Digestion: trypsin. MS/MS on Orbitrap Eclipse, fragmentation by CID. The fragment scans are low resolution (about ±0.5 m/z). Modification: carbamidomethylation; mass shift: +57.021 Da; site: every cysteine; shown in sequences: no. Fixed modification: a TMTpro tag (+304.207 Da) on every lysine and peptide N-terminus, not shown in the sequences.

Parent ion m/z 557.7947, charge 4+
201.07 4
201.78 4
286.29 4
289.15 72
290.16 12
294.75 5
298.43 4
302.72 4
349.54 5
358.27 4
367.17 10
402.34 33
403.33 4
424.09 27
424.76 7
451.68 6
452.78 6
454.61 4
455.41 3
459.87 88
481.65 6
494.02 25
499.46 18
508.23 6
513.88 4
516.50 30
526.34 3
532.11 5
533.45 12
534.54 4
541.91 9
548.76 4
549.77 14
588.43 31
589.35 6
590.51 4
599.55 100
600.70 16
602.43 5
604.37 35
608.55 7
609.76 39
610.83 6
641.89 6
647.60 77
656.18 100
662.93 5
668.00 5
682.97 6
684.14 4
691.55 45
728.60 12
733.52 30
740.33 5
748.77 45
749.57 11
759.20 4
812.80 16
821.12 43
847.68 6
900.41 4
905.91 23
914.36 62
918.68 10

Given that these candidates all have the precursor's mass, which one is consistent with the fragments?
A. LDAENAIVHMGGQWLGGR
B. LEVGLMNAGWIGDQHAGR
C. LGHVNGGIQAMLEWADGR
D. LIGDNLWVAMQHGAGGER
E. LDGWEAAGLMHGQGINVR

Answer: A (LDAENAIVHMGGQWLGGR). b and y ions matched to peaks: 25 for A, 6 for B, 13 for C, 5 for D and 4 for E.

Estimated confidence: 0.99
Fragment matches: {"y12 2+": 656.18, "y11 2+": 599.55, "y3": 289.15, "b14 2+": 914.36, "y14 2+": 748.77, "y13 2+": 691.55, "b13 2+": 821.12, "b3 or y17 3+": 604.37, "y4": 402.34, "y5": 588.43, "b4": 733.52, "y17 2+": 905.91, "y14 3+": 499.46, "y15 2+ or b13-NH3 2+": 812.80, "y10 2+": 549.77, "b2": 533.45, "b11 2+": 728.60, "b6": 918.68, "y10 3+ or b4 2+": 367.17, "b5": 847.68, "y5 isotope": 589.35, "y5 2+": 294.75, "b2 isotope": 534.54, "y4 isotope": 403.33}